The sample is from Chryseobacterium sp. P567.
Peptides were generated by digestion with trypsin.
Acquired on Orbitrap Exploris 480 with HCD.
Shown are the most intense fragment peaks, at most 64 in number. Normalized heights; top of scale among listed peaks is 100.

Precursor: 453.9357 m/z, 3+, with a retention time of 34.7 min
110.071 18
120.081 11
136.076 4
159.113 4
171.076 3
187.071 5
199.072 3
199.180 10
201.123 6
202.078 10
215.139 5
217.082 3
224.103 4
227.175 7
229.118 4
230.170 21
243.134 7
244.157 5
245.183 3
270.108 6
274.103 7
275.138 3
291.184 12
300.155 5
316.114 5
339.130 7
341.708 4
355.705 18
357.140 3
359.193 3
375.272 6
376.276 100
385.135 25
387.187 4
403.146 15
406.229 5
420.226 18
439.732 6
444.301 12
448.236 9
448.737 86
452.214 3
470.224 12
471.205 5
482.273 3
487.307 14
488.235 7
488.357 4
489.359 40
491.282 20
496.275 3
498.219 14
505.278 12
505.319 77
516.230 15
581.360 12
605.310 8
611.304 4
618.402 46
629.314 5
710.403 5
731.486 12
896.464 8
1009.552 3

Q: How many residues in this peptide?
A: 10 residues in total.

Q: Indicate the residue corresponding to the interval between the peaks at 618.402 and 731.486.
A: The distance between the peaks is 113.084, which fits the residue mass of leucine or isoleucine (L/I), 113.084.

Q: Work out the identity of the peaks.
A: [(376.276, "y1"), (505.319, "y2"), (618.402, "y3"), (731.486, "y4"), (217.082, "b2"), (403.146, "b4"), (516.230, "b5"), (629.314, "b6"), (487.307, "y2-18"), (244.157, "y2-18^2+"), (199.072, "b2-18"), (270.108, "b3-18"), (385.135, "b4-18"), (498.219, "b5-18"), (611.304, "b6-18"), (488.235, "a5"), (187.071, "AD internal"), (199.180, "II-28 internal"), (201.123, "DI-28 internal"), (215.139, "LE-28 internal"), (227.175, "II internal"), (229.118, "DI internal"), (243.134, "LE internal"), (274.103, "SAD internal"), (300.155, "ADI internal"), (387.187, "SADI internal"), (230.170, "whole tag")]

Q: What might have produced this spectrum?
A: ESADIILLEK[TMT6plex]
Confidence in the match: 99%

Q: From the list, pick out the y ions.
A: y1, y2, y3 and y4.

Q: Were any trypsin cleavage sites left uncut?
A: Missed cleavages: none.

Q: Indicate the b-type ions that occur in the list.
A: b2, b4, b5 and b6.

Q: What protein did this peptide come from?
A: Magnesium-transporting ATPase, P-type 1 (mgtA, A0AAD0Z0D1, Chryseobacterium indologenes), residues 658 to 667.